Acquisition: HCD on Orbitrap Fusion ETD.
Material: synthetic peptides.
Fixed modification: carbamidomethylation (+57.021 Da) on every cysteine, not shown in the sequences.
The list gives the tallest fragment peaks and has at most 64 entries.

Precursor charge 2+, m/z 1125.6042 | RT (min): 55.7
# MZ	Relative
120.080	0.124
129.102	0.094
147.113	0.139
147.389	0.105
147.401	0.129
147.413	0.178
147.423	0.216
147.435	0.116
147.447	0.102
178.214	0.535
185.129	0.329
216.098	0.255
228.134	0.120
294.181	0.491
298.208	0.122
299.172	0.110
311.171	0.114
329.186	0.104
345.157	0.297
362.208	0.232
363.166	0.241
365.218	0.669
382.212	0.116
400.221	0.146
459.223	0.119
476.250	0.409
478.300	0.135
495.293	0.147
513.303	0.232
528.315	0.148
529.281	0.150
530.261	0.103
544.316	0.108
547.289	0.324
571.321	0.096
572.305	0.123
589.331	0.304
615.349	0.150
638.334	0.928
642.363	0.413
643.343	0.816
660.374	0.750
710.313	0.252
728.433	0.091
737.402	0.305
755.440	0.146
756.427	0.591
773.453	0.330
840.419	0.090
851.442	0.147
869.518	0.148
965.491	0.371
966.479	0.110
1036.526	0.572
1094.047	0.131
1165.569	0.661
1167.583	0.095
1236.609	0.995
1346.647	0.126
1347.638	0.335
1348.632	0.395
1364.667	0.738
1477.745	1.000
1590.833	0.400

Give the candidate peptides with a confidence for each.
LALNTFIIQAEANNVCIAFK, probability 0.99

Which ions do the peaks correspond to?
  1477.745 y13
  1236.609 y11
  638.334 y5
  643.343 b6-NH3
  660.374 b6
  1364.667 y12
  365.218 y3
  1165.569 y10
  756.427 b7-NH3
  1036.526 y9
  294.181 y2
  642.363 b6-H2O
  476.250 internal-LNTF
  1590.833 y14
  1348.632 y12-NH3 iso1
  965.491 y8
  1347.638 y12-NH3
  773.453 b7
  185.129 b2
  737.402 y6
  345.157 internal-CIA
  216.098 internal-NT
  363.166 internal-NTF
  362.208 internal-TFI
  513.303 b5
  869.518 b8-NH3
  495.293 b5-H2O
  851.442 y7
  400.221 internal-ALNT
  755.440 b7-H2O
  147.113 y1
  478.300 y4
  1346.647 y12-H2O
  120.080 immonium F
  228.134 internal-LN
  311.171 internal-LNT-H2O
  299.172 internal-ALN
  966.479 y8 iso1
  329.186 internal-LNT
  129.102 y1-H2O

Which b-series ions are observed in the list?
b2, b5, b6 and b7.